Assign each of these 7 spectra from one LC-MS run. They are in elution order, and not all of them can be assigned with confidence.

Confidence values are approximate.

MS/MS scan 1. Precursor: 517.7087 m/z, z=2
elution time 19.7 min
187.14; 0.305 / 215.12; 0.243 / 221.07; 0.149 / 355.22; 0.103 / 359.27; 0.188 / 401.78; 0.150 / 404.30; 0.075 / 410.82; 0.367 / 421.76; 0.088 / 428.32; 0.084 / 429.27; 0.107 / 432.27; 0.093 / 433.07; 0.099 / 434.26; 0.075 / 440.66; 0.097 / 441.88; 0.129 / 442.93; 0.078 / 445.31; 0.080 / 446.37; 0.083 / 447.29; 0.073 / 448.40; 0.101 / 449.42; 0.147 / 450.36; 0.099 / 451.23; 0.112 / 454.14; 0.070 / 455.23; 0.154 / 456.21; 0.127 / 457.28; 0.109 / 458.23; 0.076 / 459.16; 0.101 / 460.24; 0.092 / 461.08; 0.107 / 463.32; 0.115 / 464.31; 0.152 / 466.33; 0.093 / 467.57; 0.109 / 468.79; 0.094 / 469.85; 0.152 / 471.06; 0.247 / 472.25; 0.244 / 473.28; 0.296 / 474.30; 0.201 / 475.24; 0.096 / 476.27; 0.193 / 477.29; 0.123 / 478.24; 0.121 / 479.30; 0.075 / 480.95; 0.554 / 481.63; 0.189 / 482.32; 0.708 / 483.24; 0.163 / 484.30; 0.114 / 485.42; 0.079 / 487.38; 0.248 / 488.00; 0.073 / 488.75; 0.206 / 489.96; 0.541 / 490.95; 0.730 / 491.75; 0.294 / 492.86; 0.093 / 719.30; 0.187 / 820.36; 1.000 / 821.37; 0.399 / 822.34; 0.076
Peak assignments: 476.27 (y4); 719.30 (y5); 820.36 (y6); 410.82 (y6^2); 215.12 (b2); 187.14 (a2); 821.37 (y6 M+1)
First choice: DVTY(ph)EEAK
Confidence in the match: 0.85
Other candidates: DVT(ph)YEEAK (prob. 0.10)
The fragments leave the site open.

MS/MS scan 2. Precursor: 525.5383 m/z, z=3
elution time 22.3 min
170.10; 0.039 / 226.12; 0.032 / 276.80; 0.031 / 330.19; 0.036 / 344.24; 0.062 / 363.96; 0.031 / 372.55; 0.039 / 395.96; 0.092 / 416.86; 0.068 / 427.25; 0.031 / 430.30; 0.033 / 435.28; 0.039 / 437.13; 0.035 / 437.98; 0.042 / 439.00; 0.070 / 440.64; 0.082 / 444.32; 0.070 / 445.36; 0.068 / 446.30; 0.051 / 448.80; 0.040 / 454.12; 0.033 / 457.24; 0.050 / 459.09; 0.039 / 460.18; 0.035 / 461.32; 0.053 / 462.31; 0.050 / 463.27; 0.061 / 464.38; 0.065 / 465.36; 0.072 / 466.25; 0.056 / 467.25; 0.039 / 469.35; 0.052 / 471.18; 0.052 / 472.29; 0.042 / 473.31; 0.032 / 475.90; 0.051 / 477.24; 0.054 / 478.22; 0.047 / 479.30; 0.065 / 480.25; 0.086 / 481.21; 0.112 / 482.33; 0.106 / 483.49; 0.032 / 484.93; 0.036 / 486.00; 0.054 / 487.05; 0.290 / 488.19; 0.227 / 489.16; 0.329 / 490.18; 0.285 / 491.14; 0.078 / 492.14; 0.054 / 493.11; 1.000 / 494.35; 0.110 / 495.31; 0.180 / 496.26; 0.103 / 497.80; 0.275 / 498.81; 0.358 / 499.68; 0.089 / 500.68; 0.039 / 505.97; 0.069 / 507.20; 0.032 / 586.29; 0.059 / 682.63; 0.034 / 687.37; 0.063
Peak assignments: 495.31 (y9^2); 487.05 (b4); 586.29 (b5); 687.37 (b6); 395.96 (y8-H3PO4^2); 330.19 (a3); 493.11 (parent-H3PO4^3)
First choice: GHYEVTGSDDET(ph)GK
Confidence in the match: 0.50
Other candidates: GHYEVTGS(ph)DDETGK (prob. 0.35)
The fragments leave the site open.

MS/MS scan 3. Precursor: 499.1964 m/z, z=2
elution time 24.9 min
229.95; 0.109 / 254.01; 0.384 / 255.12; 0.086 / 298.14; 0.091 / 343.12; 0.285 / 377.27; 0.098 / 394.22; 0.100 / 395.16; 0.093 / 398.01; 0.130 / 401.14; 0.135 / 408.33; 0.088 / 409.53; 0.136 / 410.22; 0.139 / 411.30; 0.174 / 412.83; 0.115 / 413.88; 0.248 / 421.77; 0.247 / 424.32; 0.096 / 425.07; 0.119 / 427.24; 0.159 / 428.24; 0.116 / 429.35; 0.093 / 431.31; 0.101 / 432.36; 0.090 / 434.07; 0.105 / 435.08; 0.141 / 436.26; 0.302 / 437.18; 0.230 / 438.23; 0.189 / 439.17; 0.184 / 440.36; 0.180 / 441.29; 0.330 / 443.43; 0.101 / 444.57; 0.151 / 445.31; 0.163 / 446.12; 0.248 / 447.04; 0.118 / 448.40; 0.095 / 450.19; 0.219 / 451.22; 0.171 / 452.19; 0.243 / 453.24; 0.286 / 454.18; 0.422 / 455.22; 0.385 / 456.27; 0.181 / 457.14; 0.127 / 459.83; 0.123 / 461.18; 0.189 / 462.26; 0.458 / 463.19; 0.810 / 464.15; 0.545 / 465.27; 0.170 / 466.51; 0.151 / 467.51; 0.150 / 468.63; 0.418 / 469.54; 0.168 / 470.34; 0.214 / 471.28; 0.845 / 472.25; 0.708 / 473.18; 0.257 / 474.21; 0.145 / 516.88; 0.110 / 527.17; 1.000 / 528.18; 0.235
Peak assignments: 527.17 (y4); 229.95 (b2); 343.12 (b3); 471.28 (b4); 528.18 (y4 M+1)
First choice: DNIQPT(ph)TE
Confidence in the match: 0.60
Other candidates: DNIQPTT(ph)E (prob. 0.25); something unlisted (prob. 0.15)
The fragments leave the site open.

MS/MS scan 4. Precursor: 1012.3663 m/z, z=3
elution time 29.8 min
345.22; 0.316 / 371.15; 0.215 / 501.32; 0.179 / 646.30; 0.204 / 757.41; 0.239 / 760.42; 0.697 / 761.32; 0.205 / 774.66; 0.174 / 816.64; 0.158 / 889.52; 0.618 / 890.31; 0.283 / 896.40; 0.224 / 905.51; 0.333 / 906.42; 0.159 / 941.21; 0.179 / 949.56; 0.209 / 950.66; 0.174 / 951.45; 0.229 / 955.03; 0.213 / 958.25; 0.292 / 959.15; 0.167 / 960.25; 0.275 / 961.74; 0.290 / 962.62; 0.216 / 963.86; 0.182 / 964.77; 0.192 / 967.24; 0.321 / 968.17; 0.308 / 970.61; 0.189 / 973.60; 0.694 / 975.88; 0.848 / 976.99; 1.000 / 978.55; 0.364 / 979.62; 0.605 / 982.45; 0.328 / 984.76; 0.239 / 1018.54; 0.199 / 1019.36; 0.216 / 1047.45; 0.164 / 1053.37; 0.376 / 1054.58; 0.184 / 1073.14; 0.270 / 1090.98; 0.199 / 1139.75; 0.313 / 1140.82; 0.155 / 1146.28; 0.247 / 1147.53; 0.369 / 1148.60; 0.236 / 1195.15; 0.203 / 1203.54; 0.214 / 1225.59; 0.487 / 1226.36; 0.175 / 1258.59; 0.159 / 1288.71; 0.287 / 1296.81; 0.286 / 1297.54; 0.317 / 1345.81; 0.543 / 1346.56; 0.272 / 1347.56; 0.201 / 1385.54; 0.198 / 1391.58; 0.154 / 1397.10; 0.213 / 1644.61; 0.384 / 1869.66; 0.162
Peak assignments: 345.22 (y3); 646.30 (y6); 760.42 (y7); 889.52 (y8); 1018.54 (y9); 1147.53 (y10); 1391.58 (y12); 1139.75 (y19^2); 501.32 (b4); 757.41 (b6); 1053.37 (b8); 1225.59 (b10); 1644.61 (b13); 1345.81 (b22^2); 1258.59 (y11-H2O); 1090.98 (y19-H3PO4^2); 1195.15 (y20-H2O^2 or b19^2); 979.62 (parent-H3PO4^3); 761.32 (y7 M+1); 1148.60 (y10 M+1)
First choice: EELEQQT[+79.9663]DGDC[+58.0055]EEDEEEENDGETPK
Confidence in the match: 0.90

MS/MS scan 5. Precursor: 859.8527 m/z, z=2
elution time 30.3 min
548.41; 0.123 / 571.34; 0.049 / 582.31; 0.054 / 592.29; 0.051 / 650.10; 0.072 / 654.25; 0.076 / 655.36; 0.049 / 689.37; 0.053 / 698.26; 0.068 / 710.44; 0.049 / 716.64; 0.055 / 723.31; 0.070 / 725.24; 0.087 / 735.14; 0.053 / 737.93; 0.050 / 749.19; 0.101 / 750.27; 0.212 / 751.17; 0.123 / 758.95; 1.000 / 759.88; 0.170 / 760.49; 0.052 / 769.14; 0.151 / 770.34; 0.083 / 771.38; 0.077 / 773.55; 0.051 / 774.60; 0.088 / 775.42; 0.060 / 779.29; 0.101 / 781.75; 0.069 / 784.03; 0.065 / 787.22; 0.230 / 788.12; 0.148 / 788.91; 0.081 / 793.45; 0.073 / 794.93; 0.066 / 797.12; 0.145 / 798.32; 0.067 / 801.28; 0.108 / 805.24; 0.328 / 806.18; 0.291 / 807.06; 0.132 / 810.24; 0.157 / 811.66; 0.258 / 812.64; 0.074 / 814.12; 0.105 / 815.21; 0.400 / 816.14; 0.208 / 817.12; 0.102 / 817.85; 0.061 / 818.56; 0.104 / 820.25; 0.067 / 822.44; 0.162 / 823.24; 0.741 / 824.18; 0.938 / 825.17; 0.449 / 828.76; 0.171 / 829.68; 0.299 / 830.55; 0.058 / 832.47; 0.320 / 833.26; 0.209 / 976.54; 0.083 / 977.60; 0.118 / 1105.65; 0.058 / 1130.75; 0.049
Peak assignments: 548.41 (y5); 749.19 (y7); 976.54 (y9); 1105.65 (y10); 710.44 (y12^2); 758.95 (y13^2); 725.24 (b6-H2O)
First choice: DSPY(ph)AEINNSTSANR
Confidence in the match: 0.70
Other candidates: DS(ph)PYAEINNSTSANR (prob. 0.15)
The fragments leave the site open.

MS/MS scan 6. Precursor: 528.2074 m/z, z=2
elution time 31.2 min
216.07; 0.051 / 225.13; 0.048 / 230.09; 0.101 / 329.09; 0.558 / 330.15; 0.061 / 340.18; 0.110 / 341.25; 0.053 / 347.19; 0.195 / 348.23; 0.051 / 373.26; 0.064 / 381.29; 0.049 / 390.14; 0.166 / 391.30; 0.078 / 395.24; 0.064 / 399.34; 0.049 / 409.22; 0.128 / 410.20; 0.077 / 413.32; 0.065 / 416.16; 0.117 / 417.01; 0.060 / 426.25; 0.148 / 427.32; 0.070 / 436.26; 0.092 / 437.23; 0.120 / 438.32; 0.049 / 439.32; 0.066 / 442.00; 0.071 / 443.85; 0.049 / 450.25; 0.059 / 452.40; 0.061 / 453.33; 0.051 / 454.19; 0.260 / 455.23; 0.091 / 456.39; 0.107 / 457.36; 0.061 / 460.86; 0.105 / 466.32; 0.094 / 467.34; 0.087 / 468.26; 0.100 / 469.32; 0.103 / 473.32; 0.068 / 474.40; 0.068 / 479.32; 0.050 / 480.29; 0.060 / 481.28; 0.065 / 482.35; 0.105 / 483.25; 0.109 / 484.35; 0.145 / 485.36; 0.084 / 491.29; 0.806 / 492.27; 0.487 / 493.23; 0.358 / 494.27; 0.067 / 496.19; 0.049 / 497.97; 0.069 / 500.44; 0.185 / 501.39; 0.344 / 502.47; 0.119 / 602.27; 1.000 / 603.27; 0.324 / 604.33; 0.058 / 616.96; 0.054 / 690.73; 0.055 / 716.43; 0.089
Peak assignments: 390.14 (y2); 602.27 (y4); 716.43 (y5); 416.16 (y6^2); 225.13 (b2); 340.18 (b3); 454.19 (b4); 436.26 (b4-H2O); 437.23 (b4-NH3); 438.32 (b4-NH3 M+1); 455.23 (b4 M+1); 603.27 (y4 M+1)
First choice: (pyro)-QIDNPDY(ph)K
Confidence in the match: 0.95

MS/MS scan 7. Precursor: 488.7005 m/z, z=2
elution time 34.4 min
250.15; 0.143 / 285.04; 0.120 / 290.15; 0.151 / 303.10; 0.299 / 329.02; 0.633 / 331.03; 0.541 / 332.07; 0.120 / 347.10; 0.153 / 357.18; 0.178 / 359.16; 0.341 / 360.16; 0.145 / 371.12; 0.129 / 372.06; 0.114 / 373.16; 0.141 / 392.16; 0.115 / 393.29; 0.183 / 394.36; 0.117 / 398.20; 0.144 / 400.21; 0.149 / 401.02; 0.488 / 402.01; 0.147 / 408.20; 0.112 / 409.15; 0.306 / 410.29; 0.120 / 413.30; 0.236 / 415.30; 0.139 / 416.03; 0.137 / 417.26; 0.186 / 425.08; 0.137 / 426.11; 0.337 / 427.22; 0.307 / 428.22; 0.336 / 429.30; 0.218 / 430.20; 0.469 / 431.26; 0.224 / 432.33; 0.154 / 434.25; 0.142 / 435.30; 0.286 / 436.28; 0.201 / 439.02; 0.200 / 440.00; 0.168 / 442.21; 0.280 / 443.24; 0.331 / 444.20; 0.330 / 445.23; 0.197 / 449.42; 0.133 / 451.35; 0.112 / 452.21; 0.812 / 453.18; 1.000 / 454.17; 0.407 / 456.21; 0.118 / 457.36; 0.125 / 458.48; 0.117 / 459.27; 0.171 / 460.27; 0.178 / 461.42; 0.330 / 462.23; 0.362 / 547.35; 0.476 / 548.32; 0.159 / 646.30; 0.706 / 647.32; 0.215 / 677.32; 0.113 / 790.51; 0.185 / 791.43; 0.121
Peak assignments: 290.15 (y2); 547.35 (y4); 646.30 (y5); 331.03 (b2); 430.20 (b3); 303.10 (a2); 548.32 (y4 M+1); 647.32 (y5 M+1)
First choice: SY(ph)VAWDR
Confidence in the match: 0.80
Other candidates: something unlisted (prob. 0.20)

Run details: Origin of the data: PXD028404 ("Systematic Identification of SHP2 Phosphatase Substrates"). The sample is from Homo sapiens. Sample conditions: strain: HEK293 SHP2 knockout; material: cells; genotype: wild-type SHP2; treatment: EGF; extract: global, PT66 phosphotyrosine antibody and PolyMAC enrichment. Protease used: trypsin. The measurements used LTQ Orbitrap Velos as the mass spectrometer and CID for fragmentation. MS2 resolution: low (0.5 m/z tolerance).